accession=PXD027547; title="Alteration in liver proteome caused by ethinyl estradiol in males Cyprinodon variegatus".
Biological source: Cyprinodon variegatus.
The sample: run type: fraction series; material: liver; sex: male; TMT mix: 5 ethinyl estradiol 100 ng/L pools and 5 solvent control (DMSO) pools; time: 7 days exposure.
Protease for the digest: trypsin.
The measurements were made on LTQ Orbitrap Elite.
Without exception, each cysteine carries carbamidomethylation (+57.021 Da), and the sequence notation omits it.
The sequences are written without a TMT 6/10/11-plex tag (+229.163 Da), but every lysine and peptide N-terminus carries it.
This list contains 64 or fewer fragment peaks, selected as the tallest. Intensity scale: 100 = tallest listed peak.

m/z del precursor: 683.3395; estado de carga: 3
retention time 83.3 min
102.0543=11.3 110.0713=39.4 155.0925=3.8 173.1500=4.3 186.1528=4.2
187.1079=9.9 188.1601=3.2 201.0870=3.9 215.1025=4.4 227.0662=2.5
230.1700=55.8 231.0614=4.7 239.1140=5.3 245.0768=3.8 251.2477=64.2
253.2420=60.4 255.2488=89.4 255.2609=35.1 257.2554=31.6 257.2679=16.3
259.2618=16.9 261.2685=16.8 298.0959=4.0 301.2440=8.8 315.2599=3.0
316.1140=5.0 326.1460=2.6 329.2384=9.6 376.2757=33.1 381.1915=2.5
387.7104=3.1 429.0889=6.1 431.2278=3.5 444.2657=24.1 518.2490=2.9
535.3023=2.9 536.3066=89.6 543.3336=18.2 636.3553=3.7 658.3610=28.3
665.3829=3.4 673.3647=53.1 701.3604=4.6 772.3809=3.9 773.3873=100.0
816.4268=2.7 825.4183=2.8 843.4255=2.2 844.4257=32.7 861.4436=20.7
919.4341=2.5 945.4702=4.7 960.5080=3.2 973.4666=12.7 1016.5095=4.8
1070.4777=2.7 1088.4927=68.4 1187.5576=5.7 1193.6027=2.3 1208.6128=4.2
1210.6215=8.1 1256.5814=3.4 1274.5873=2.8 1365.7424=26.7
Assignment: VDVDDAEDVSTHCK - 0.99
Modifications: only the fixed ones
Theoretical neutral mass: 2046.9934 Da
Mass error: +1.6 ppm
Share of listed intensity explained: 61%
Taxon: Cyprinodon variegatus
Annotated peaks:
* 102.05 = E immonium
* 110.07 = H immonium
* 187.11 = int(VS)
* 201.09 = int(AE)
* 215.10 = int(DV)
* 227.07 = int(ED-H2O)
* 230.17 = tag ion
* 231.06 = int(DD)
* 239.11 = int(TH)
* 245.08 = int(ED)
* 298.10 = int(HC)
* 301.24 = a1
* 316.11 = int(DAE)
* 326.15 = int(STH)
* 329.24 = b1
* 376.28 = y1
* 387.71 = y4²⁺
* 431.23 = y5²⁺
* 444.27 = b2
* 536.31 = y2
* 543.33 = b3
* 658.36 = b4
* 673.36 = y3
* 773.39 = b5
* 816.43 = a6
* 844.43 = b6
* 861.44 = y5
* 945.47 = a7
* 960.51 = y6
* 973.47 = b7
* 1070.48 = b8-H2O
* 1088.49 = b8
* 1187.56 = b9
* 1256.58 = b10-H2O
* 1274.59 = b10